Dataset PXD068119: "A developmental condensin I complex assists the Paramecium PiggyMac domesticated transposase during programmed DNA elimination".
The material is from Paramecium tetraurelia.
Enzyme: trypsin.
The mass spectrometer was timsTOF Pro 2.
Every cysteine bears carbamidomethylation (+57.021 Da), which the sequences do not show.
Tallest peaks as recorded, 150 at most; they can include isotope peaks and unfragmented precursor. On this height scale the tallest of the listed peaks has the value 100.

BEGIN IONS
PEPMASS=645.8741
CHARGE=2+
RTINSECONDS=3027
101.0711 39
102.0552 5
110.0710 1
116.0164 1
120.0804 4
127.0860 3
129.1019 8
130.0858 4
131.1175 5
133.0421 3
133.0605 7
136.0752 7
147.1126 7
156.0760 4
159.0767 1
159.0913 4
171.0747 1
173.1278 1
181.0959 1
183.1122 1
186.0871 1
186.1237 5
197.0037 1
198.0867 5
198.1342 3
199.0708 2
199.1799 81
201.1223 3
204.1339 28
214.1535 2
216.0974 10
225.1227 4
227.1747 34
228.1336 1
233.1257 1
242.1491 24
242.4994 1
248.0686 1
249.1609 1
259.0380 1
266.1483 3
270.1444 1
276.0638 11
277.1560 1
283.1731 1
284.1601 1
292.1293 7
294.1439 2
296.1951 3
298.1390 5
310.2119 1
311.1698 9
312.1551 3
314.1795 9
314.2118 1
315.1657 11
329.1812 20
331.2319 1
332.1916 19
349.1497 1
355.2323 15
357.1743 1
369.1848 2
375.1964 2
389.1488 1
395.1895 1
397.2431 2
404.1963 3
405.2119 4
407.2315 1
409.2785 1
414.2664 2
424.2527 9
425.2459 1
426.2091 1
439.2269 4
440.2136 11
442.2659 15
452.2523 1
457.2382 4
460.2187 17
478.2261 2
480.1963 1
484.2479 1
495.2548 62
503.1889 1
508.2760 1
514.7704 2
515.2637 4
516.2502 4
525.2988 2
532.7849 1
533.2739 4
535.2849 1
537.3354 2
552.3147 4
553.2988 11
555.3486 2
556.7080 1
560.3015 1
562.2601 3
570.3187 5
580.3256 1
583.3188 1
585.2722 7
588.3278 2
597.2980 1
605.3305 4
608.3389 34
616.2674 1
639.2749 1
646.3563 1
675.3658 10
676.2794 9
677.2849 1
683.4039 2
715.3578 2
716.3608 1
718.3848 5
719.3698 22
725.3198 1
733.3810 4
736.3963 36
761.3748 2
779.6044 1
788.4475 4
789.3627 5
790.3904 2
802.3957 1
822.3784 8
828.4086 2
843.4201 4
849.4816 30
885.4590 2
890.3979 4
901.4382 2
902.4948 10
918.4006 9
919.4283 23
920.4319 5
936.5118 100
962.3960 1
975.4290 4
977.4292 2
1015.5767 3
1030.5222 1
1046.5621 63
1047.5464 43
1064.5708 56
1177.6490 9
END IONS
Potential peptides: {"ILQSLQIYQGK": "very high"}
Mods: none; Theoretical neutral mass: 1289.7343 Da; Intensity explained: 72%; Bonds covered: 10 of 10; Protein: PiggyBac transposable element-derived protein domain-containing protein (GSPATT00012475001, A0D1N4); Position in protein: 655-665; Taxon: Paramecium tetraurelia; Precursor neutral mass: 1289.734 Da; Order not fixed by the main ion series: none
Peak labels: immonium Q (101.0711), y1-H2O (129.1019), y1-NH3 (130.0858), immonium Y (136.0752), y1 (147.1126), int. SL-CO (173.1278), int. SL-H2O (183.1122), int. QG (186.0871), y2-H2O (186.1237), int. QS-H2O (198.0867), a2 (199.1799), int. SL (201.1223), y2 (204.1339), int. LQ-CO (214.1535), int. QS (216.0974), b2 (227.1747), int. LQ (242.1491), int. IY-CO (249.1609), int. IY (277.1560), int. YQ (292.1293), int. LQS-H2O (311.1698), y3-H2O (314.1795), y3-NH3 (315.1657), int. LQS (329.1812), y3 (332.1916), int. YQG (349.1497), b3 (355.2323), int. QIY (405.2119), b4-H2O (424.2527), y7++ (425.2459), b4 (442.2659), int. QSLQ (457.2382), y4-NH3 (478.2261), y4 (495.2548), y9++ (532.7849), int. QIYQ (533.2739), b5-H2O (537.3354), b5 (555.3486), y10-H2O++ (580.3256), y5 (608.3389), b6 (683.4039), y6-NH3 (719.3698), y6 (736.3963), y7 (849.4816), y8 (936.5118), y9-H2O (1046.5621), y9-NH3 (1047.5464), y9 (1064.5708), y10 (1177.6490)